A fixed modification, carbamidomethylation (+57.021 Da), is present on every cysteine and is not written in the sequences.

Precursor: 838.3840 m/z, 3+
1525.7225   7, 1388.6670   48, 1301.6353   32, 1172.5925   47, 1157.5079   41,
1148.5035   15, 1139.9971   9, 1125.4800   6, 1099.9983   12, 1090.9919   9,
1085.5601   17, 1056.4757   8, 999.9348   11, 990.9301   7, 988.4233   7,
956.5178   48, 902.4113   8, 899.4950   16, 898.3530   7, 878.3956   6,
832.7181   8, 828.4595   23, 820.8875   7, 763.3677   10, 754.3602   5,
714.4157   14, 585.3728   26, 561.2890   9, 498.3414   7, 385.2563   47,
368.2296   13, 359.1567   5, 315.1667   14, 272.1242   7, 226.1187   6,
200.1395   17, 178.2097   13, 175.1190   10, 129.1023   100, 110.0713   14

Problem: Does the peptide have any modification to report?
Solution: Yes - deamidation on N9.

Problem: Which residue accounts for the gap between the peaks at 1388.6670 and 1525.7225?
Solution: Taking the difference yields 137.0555, in agreement with histidine (H), residue mass 137.0589.

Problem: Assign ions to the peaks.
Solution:
y_1 +R 175.1190
y_3 +PI 385.2563
y_4 +I 498.3414
y_5 +S 585.3728
y_6 +E 714.4157
y_7 +N 828.4595
y_8 +A 899.4950
y_9 +G 956.5178
y_10 +E 1085.5601
y_11 +S 1172.5925
y_12 +E 1301.6353
y_13 +S 1388.6670
y_14 +H 1525.7225
y_14(2+) 763.3677
y_15(2+) +N[+0.9840] 820.8875
y_16(2+) +D 878.3956
y_18(2+) +NE 999.9348
y_19(2+) +L 1056.4757
y_20(2+) +S 1099.9983
y_21(2+) +D 1157.5079
b_2 +AK 200.1395
b_3 +D 315.1667
b_9 988.4233
b_10 +H 1125.4800
y_3-NH3 368.2296
y_14-H2O(2+) 754.3602
y_18-H2O(2+) 990.9301
y_20-H2O(2+) 1090.9919
y_21-H2O(2+) 1148.5035
prec-NH3(3+) 832.7181
H immonium 110.0713

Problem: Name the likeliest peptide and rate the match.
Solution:
1. AKDSLNEDN[+0.9840]HSESEGANESIPIR - 95%
2. AKDSLN[+0.9840]EDNHSESEGANESIPIR - 5%
The site of the modification is ambiguous.

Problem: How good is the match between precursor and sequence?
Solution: From the calculated m/z, 838.3844, an error of -0.5 ppm follows.